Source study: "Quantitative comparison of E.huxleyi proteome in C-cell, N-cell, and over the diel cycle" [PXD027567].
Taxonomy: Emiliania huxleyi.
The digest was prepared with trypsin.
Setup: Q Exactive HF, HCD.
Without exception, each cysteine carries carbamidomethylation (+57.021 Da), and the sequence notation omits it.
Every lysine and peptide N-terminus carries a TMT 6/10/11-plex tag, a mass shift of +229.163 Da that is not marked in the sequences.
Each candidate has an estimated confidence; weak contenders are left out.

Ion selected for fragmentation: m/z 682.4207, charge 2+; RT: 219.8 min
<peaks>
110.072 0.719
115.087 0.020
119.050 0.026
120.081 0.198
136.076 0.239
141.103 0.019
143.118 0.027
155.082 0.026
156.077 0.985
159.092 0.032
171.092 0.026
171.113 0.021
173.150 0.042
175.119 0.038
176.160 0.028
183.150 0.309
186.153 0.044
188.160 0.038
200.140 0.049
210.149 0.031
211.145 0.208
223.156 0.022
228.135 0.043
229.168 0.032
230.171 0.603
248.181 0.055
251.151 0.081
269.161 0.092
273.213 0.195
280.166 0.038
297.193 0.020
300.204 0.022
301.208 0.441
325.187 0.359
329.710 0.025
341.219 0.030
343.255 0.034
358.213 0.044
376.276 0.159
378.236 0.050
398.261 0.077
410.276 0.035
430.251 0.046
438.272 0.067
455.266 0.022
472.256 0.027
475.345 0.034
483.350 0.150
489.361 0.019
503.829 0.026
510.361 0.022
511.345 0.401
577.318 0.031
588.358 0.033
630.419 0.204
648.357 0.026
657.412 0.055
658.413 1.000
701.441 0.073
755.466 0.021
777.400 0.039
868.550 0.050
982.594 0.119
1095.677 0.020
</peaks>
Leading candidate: APIFPINLLH, 99%
Mods: only the fixed ones; Calculated monoisotopic mass: 1362.8226 Da; Precursor mass error: +3.1 ppm; Matched intensity: 81%; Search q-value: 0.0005; Neutral mass: 1362.827 Da
Fragment ions: 658.413 is b4, 156.077 is y1, 110.072 is immonium H, 230.171 is whole tag, 301.208 is b1, 511.345 is b3, 325.187 is internal PIN, 183.150 is internal PI-28, 211.145 is internal PI, 630.419 is a4, 120.081 is immonium F, 273.213 is a1, 483.350 is a3, 982.594 is b7, 269.161 is y2, 251.151 is y2-18, 398.261 is b2, 438.272 is internal PINL, 868.550 is b6, 200.140 is internal IN-28, 358.213 is internal PIF, 228.135 is internal IN, 341.219 is internal INL, 472.256 is internal FPIN, 455.266 is internal PIFP, 755.466 is b5, 1095.677 is b8